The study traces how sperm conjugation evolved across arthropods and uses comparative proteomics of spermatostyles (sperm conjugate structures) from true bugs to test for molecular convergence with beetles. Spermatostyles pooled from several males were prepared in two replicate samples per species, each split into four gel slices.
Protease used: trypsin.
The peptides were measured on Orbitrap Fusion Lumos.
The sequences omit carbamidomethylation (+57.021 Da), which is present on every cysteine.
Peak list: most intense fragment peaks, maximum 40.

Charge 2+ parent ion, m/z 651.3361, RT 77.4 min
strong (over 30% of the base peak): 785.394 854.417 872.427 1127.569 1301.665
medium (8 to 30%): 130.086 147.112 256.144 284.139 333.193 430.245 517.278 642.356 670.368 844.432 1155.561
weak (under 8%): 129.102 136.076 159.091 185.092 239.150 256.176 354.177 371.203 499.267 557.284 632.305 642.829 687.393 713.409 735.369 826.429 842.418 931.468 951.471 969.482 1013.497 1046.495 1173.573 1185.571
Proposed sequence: VRDWLDSPWK
Match confidence: 99%
Mods: none | Precursor mass error: +0.9 ppm | Observed mass: 1300.658 Da | Order not fixed by the main ion series: V1-R2
Matched peaks: y(1)-18 = 129.102, y(1)-17 = 130.086, y(1) = 147.112, Imm-W = 159.091, SP internal = 185.092, b(2)-17 = 239.150, PW-28 internal = 256.144, b(2) = 256.176, PW internal = 284.139, y(2) = 333.193, b(3)-17 = 354.177, b(3) = 371.203, y(3) = 430.245, y(4)-18 = 499.267, y(4) = 517.278, b(4) = 557.284, y(5) = 632.305, parent-17^2+ = 642.829, b(5) = 670.368, b(6) = 785.394, a(7) = 844.432, b(7)-18 = 854.417, b(7) = 872.427, y(7) = 931.468, b(8)-18 = 951.471, b(8) = 969.482, y(8) = 1046.495, a(9) = 1127.569, b(9) = 1155.561, y(9)-17 = 1185.571, parent = 1301.665